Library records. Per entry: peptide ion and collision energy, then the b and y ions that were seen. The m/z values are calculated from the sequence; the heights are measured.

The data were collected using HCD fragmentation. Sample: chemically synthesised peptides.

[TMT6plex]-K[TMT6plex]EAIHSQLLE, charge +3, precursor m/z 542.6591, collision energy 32
(900.592,7) <b_4>
(787.508,2) <b_3>
(683.416,32) <b_8++>
(626.874,100) <b_7++>
(562.845,73) <b_6++>
(519.329,70) <b_5++>
(450.800,50) <b_4++>
(394.258,14) <b_3++>
(358.739,2) <b_2++>
(261.145,20) <y_2>
(148.060,14) <y_1>

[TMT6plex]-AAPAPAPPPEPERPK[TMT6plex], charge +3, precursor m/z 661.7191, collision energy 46
(1611.906,1) <y_13>
(1514.853,1) <y_12>
(1443.816,5) <y_11>
(1346.763,4) <y_10>
(1275.726,16) <y_9>
(1178.673,28) <y_8>
(1081.620,27) <y_7>
(984.568,3) <y_6>
(855.525,28) <y_5>
(708.424,28) <b_6>
(673.885,1) <y_10++>
(638.367,13) <y_9++>
(637.387,6) <b_5>
(629.430,9) <y_3>
(589.840,40) <y_8++>
(541.314,27) <y_7++>
(540.334,100) <b_4>
(473.328,45) <y_2>
(469.297,14) <b_3>
(428.266,16) <y_5++>
(376.276,7) <y_1>
(372.244,83) <b_2>
(315.218,3) <y_3++>
(301.207,72) <b_1>

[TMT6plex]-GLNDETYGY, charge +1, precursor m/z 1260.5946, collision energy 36
(1079.521,3) <b_8>
(1022.499,4) <b_7>
(859.436,16) <b_6>
(758.388,39) <b_5>
(629.346,100) <b_4>
(514.319,20) <b_3>
(400.276,19) <b_2>
(287.192,33) <b_1>

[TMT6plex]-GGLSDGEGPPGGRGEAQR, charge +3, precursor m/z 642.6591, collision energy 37
(1081.550,2) <y_11>
(927.476,2) <y_9>
(902.442,36) <b_8>
(876.429,22) <b_17++>
(845.420,35) <b_7>
(820.393,3) <y_17++>
(812.400,6) <b_16++>
(791.882,2) <y_16++>
(776.881,14) <b_15++>
(735.340,5) <y_15++>
(716.378,19) <b_6>
(712.360,1) <b_14++>
(691.824,3) <y_14++>
(683.849,4) <b_13++>
(659.356,53) <b_5>
(634.311,100) <y_13++>
(605.800,1) <y_12++>
(560.279,9) <y_5>
(544.329,8) <b_4>
(541.279,82) <y_11++>
(512.768,11) <y_10++>
(503.257,1) <y_4>
(464.241,2) <y_9++>
(457.297,13) <b_3>
(387.204,2) <y_7++>
(374.215,15) <y_3>
(358.694,3) <y_6++>
(344.213,5) <b_2>
(303.178,2) <y_2>
(287.192,4) <b_1>
(252.132,1) <y_4++>
(175.119,31) <y_1>

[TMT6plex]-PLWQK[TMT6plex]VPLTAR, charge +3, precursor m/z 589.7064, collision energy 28
(797.000,25) <b_10++>
(761.482,12) <b_9++>
(710.958,13) <b_8++>
(664.406,14) <y_9++>
(656.409,5) <y_6>
(626.386,6) <b_3>
(605.889,100) <b_6++>
(571.366,17) <y_8++>
(557.341,38) <y_5>
(556.355,26) <b_5++>
(507.337,5) <y_7++>
(440.307,10) <b_2>
(347.204,3) <y_3>
(246.156,2) <y_2>
(175.119,37) <y_1>

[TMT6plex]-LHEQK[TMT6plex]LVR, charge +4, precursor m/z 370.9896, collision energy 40
(737.414,1) <b_4>
(609.356,9) <b_3>
(569.848,3) <y_7++>
(501.319,16) <y_6++>
(480.313,32) <b_2>
(436.798,14) <y_5++>
(387.271,16) <y_3>
(380.235,3) <y_7+++>
(372.768,12) <y_4++>
(369.211,5) <b_4++>
(365.562,3) <b_5+++>
(343.254,100) <b_1>
(305.182,5) <b_3++>
(274.187,12) <y_2>
(240.660,16) <b_2++>
(175.119,59) <y_1>

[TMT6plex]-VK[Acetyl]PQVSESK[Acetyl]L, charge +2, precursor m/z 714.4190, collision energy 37
(1126.631,20) <b_8>
(1039.599,13) <b_7>
(910.556,10) <b_6>
(823.524,22) <b_5>
(724.456,37) <b_4>
(596.397,3) <b_3>
(499.344,100) <b_2>
(455.782,3) <b_6++>
(412.266,5) <b_5++>
(389.239,7) <y_3>
(329.239,16) <b_1>
(302.207,28) <y_2>

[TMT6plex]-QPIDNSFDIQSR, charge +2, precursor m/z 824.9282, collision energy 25
(1291.628,82) <y_11>
(1146.563,36) <b_8>
(966.464,45) <y_8>
(683.393,45) <b_4>
(646.318,9) <y_11++>
(503.294,55) <y_4>
(358.229,100) <b_1>

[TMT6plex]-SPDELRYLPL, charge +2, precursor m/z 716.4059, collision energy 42
(1203.657,5) <b_8>
(1115.609,17) <y_9>
(1090.573,2) <b_7>
(1018.557,5) <y_8>
(927.510,2) <b_6>
(903.530,24) <y_7>
(774.487,23) <y_6>
(771.409,16) <b_5>
(661.403,11) <y_5>
(658.325,61) <b_4>
(650.859,2) <b_9++>
(602.332,5) <b_8++>
(545.790,12) <b_7++>
(529.282,62) <b_3>
(464.258,53) <b_6++>
(342.239,4) <y_3>
(317.202,68) <b_1>
(229.155,100) <y_2>
(132.102,1) <y_1>

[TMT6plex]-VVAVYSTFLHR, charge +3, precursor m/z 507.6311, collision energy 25
(949.556,3) <b_7>
(923.473,13) <y_7>
(848.508,6) <b_6>
(760.410,44) <y_6>
(673.887,3) <b_10++>
(673.378,27) <y_5>
(598.413,100) <b_4>
(572.330,29) <y_4>
(511.775,3) <y_8++>
(499.344,50) <b_3>
(462.240,25) <y_7++>
(428.307,4) <b_2>
(425.262,26) <y_3>
(380.709,21) <y_6++>
(337.193,10) <y_5++>
(312.178,13) <y_2>
(286.669,7) <y_4++>
(213.135,1) <y_3++>
(175.119,8) <y_1>

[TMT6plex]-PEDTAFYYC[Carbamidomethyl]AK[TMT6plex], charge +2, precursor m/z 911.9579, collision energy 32
(1496.693,2) <y_10>
(1447.640,3) <b_10>
(1376.603,4) <b_9>
(1367.650,6) <y_9>
(1252.623,23) <y_8>
(1216.572,9) <b_8>
(1151.576,8) <y_7>
(1080.539,13) <y_6>
(1053.509,18) <b_7>
(933.470,21) <y_5>
(890.446,33) <b_6>
(770.407,27) <y_4>
(743.377,24) <b_5>
(672.340,17) <b_4>
(607.344,34) <y_3>
(571.292,100) <b_3>
(456.266,27) <b_2>
(447.313,28) <y_2>
(376.276,46) <y_1>
(327.223,1) <b_1>